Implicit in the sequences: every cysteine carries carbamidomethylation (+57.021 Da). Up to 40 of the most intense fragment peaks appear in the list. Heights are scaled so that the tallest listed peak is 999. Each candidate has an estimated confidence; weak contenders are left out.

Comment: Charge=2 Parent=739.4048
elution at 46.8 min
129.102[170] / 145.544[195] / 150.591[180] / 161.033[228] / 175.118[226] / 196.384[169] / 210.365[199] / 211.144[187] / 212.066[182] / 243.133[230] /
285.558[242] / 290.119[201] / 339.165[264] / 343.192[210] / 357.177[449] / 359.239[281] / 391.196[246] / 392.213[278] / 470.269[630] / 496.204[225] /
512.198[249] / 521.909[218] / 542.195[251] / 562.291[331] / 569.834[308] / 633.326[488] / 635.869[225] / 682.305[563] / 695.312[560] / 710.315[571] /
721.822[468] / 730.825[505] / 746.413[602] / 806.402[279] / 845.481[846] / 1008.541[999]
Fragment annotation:
y1 +R 175.12
y5 562.29
y7 +LA 746.41
y9 +YV 1008.54
b2 +LE 243.13
b3 +N 357.18
b5 +LY 633.33
b7 +VL 845.48
b3-H2O 339.17
internal-NLY 391.20
Likeliest peptide: LENLYVLAASQTR
Chance of being right: 99%
Modifications: none | Chemical formula: C65H108N18O21 | Calculated monoisotopic mass: 1476.7936 Da | Error: +0.9 ppm | Bond coverage: 8 of 12

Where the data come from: Proteins were cut into peptides with trypsin. The instrument in this experiment was Orbitrap Fusion Lumos; ions were fragmented by HCD.